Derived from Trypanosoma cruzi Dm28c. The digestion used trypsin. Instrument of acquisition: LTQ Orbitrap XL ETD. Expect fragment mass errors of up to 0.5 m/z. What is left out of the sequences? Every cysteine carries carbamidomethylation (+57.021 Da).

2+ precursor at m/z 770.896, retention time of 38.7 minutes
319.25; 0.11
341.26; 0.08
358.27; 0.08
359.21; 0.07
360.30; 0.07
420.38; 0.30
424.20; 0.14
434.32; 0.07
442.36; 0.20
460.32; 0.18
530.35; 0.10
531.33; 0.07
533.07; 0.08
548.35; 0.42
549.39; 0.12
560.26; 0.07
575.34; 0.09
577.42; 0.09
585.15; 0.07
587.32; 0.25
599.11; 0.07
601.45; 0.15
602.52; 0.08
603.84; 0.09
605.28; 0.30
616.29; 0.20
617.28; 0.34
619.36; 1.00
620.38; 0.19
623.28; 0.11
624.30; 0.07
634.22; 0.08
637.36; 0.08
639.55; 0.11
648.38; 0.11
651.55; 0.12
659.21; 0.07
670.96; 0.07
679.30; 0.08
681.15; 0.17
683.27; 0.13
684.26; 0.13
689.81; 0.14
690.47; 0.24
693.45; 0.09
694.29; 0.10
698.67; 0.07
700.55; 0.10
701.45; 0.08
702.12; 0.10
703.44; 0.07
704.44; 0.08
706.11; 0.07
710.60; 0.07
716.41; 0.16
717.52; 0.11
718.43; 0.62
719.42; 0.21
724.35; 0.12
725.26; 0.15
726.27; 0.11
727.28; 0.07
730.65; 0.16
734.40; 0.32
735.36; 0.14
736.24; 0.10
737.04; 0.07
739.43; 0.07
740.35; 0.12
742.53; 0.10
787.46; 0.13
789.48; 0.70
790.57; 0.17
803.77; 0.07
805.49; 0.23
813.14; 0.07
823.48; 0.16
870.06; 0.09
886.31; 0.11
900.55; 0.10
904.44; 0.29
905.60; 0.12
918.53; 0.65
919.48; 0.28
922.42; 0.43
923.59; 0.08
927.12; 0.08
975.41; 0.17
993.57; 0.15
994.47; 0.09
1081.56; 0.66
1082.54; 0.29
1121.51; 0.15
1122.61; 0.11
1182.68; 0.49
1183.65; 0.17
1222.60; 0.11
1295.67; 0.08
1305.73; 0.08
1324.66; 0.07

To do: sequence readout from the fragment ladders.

The neutral mass calculated from the precursor m/z 770.896 and charge 2+ is 1539.777 Da.

The y series is read from the C-terminus and starts from water plus a proton (19.018):
y? 319.25: +300.23 = perhaps H + Y, or N + W (order unknown)
y? 420.38: +101.13 = T
y? 548.35: +127.97 = K/Q
y? 619.36: +71.01 = A
y? 718.43: +99.07 = V
y? 789.48: +71.05 = A
y? 918.53: +129.05 = E
y? 1081.56: +163.03 = Y
y? 1182.68: +101.12 = T
y? 1295.67: +112.99 = L/I
MH+ minus the last y ion: 245.11 = perhaps M + N (order unknown)

b ladder (N-terminus first), start = proton (1.007):
b? 359.21: +358.20 = residues left unassigned
b? 460.32: +101.11 = T
b? 623.28: +162.96 = Y
b? 823.48: +200.20 = perhaps A + E, or L/I + S, or T + V (order unknown)
b? 922.42: +98.94 = V
b? 993.57: +71.15 = A
b? 1121.51: +127.94 = K/Q
b? 1222.60: +101.09 = T
Interval from the last b ion to the full peptide (MH+ less H2O): 300.17 = perhaps H + Y, or N + W (order unknown)

What the steps support is (245.11 Da)LTYEAVA(K/Q)T(300.23 Da); they leave the rest open. L is written for L/I.

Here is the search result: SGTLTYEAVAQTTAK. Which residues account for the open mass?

Gap 245.11 -> SGT (245.101)
Gap 300.23 -> TAK (300.180)
Total: 1539.778 Da calculated, 1539.777 Da from the precursor.

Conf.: high
Annotation: y6 = 619.36 | y8 = 789.48 | y10 = 1081.56 | y9 = 918.53 | y7 = 718.43 | y11 = 1182.68 | b9 = 922.42 | y5 = 548.35 | b7-H2O = 734.40 | b6-H2O = 605.28 | y4 = 420.38 | y10 isotope = 1082.54 | b9-H2O = 904.44 | y9 isotope = 919.48 | b8-H2O = 805.49 | y7 isotope = 719.42 | b5-H2O = 442.36 | y6 isotope = 620.38 | b5 = 460.32 | y8 isotope = 790.57 | y11 isotope = 1183.65 | b8 = 823.48 | b11 = 1121.51 | b10 = 993.57 | b7-H2O isotope = 735.36 | b9-H2O isotope = 905.60 | y5 isotope = 549.39 | y3 = 319.25 | b11 isotope = 1122.61 | b6 = 623.28 | b12 = 1222.60 | y12^2 = 648.38 | y5-H2O = 530.35 | y9-H2O = 900.55 | b10 isotope = 994.47 | y12 = 1295.67 | b9 isotope = 923.59 | b13-H2O = 1305.73 | b4-H2O = 341.26 | b4 = 359.21